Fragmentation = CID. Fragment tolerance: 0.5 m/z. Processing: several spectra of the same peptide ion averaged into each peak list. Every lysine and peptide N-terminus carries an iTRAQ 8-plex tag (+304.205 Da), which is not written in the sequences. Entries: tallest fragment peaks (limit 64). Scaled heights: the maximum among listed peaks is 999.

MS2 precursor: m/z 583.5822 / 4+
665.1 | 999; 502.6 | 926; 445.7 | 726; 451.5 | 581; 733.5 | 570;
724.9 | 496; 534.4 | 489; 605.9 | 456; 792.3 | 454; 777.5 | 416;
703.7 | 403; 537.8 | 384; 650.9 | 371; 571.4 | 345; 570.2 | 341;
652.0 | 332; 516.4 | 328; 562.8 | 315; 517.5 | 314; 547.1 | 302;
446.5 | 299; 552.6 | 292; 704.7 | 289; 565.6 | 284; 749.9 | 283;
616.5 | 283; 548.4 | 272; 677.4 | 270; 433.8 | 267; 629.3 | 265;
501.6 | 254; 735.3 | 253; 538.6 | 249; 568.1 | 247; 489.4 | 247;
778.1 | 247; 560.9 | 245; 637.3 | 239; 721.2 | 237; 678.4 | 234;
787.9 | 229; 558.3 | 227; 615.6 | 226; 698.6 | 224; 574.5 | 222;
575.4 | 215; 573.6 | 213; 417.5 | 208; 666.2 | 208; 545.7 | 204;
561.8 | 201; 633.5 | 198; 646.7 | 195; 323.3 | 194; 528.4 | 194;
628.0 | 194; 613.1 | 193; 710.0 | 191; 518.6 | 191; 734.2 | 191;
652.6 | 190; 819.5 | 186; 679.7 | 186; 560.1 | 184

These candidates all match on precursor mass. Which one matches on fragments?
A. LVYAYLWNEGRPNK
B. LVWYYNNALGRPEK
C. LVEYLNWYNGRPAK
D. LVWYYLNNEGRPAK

B

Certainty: confident
Ions assigned: [(451.5, "y1"), (489.4, "a2 or y10³⁺"), (537.8, "y7²⁺"), (605.9, "y12³⁺"), (665.1, "b8²⁺"), (677.4, "y3"), (703.7, "b3"), (733.5, "y10²⁺")]